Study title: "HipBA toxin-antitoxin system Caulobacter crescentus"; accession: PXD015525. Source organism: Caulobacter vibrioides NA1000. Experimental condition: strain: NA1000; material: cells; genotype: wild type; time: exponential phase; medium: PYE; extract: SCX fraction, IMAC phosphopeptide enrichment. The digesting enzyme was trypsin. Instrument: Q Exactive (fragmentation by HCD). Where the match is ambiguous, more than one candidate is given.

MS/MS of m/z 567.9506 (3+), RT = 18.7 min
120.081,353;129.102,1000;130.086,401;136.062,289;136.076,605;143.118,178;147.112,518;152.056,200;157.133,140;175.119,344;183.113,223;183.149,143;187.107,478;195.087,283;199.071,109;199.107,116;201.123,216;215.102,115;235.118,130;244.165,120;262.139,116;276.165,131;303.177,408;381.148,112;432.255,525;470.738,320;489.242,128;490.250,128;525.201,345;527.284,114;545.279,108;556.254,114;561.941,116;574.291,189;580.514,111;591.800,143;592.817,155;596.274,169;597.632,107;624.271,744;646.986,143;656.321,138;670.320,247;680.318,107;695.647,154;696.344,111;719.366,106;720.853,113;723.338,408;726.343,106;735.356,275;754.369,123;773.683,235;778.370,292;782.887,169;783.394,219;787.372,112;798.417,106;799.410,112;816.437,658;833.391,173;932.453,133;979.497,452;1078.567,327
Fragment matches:
y1+ +K: 147.112
y2+ +D: 262.139
y7+: 816.437
y8+ +Y: 979.497
y8++: 490.250
y9+ +V: 1078.567
y14++: 754.369
y15++ +G: 782.887
b2+ +HG: 195.087
b4+ +AD: 381.148
b6+ +SG: 525.201
b7+ +V: 624.271
b8+ +V: 723.338
b14++: 720.853
b15++ +D: 778.370
y1-H2O+: 129.102
y1-NH3+: 130.086
y7-H2O+: 798.417
y7-NH3+: 799.410
a7+: 596.274
prec-H2O+++: 561.941
immonium F: 120.081
immonium Y: 136.076
y15++ iso1: 783.394
Sequences that fit:
1. HGADSGVVYPRGPFDK	99%
Chemical formula: C76H112N22O23
Mass error: +1.7 ppm
Intensity explained: 52%
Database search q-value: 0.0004
Protein: Quinone oxidoreductase (CCNA_00095, A0A0H3C4H1)
Precursor neutral mass: 1700.830 Da
Stretches of unproven order: A3-D4, S5-G6, P10-F14